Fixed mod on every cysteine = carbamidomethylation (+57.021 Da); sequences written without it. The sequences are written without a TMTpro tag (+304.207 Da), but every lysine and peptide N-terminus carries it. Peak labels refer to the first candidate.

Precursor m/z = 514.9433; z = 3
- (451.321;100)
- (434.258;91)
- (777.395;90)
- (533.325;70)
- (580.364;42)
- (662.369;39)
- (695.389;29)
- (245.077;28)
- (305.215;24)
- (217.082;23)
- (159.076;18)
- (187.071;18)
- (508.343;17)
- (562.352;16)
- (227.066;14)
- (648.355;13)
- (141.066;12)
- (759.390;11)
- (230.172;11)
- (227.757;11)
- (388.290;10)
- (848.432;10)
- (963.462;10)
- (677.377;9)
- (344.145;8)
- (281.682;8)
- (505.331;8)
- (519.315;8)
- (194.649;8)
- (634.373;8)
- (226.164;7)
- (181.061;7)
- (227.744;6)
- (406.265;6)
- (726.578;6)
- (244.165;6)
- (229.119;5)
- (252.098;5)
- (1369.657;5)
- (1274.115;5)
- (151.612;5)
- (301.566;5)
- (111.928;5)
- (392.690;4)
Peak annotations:
m/z 159.076: int DA-CO
m/z 187.071: int DA
m/z 217.082: int ED-CO
m/z 226.164: y1++
m/z 227.066: int ED-H2O
m/z 229.119: int VE
m/z 245.077: int ED
m/z 281.682: y2-H2O++
m/z 305.215: tag ion
m/z 344.145: int VED
m/z 406.265: a1
m/z 434.258: b1
m/z 451.321: y1
m/z 505.331: a2
m/z 533.325: b2
m/z 562.352: y2-H2O
m/z 580.364: y2
m/z 634.373: a3
m/z 662.369: b3
m/z 677.377: y3-H2O
m/z 695.389: y3
m/z 759.390: b4-H2O
m/z 777.395: b4
m/z 848.432: b5
m/z 963.462: b6
Putative peptide: EVEDADEK (confidence 99%)
Mods: only the fixed ones
Calculated mass: 1541.8070 Da
Precursor error: +0.7 ppm
Share of listed intensity explained: 82%
Cleavages seen: 7 of 7
Species: Homo sapiens
Neutral mass: 1541.808 Da
Residues whose order the peaks leave open: none

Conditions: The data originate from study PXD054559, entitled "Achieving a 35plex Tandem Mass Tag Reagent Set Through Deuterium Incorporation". Organism of origin: Homo sapiens. Sample conditions: material: cells. The peptides result from digestion with trypsin. Which fragmentation method? HCD.